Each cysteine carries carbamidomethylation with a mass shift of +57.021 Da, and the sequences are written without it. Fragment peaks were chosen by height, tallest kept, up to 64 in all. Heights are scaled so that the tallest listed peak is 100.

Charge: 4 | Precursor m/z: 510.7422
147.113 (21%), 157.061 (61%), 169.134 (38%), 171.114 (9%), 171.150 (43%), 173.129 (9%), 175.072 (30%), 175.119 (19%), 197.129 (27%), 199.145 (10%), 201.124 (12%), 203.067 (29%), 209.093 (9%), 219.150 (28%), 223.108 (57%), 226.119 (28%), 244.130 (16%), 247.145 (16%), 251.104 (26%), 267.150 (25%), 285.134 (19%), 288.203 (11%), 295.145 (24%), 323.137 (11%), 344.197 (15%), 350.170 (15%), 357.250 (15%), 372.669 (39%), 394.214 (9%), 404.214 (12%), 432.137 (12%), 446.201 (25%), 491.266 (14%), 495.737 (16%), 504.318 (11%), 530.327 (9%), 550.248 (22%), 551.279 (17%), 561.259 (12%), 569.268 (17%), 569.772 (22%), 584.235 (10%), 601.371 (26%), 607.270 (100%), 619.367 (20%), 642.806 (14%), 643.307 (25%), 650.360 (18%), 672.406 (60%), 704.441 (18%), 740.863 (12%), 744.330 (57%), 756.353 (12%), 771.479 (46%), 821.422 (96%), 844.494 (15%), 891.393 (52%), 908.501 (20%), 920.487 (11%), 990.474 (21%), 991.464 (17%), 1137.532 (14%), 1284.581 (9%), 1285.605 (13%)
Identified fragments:
  147.113 y1
  550.248 y6
  607.270 y7
  744.330 y8
  372.669 y8++
  891.393 y9
  446.201 y9++
  990.474 y10
  495.737 y10++
  1137.532 y11
  569.268 y11++
  642.806 y12++
  740.863 y14++
  203.067 b2
  432.137 b4
  756.353 b7
  244.130 y2-H2O
  175.072 a2
  344.197 internal PVF
  394.214 internal VFF
  491.266 internal PVFF
  569.772 y11++ iso1
Rank 1: SDNDKPVFFVFHGGSGSS[Formyl]K (60%); alternatively SDNDKPVFFVFHGGS[Formyl]GSSK (15%); alternatively SDNDKPVFFVFHGGSGS[Formyl]SK (15%)
These differ only in where the modification sits.
Species: Gibberella zeae; Neutral mass: 2038.940 Da

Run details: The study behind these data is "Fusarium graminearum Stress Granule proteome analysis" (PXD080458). Sample from Fusarium graminearum. The study characterises heat shock-induced stress granule-like structures in the wheat pathogen Fusarium graminearum, using purification followed by RNA-seq and proteomics. Proteins in the stress granule-enriched fraction were compared with whole-cell lysate under heat shock to find putative stress granule components, such as the mRNA export factor FgYra1. The sample: extract: stress granule-enriched fraction. The digesting enzyme was trypsin. The spectra were recorded on Q Exactive.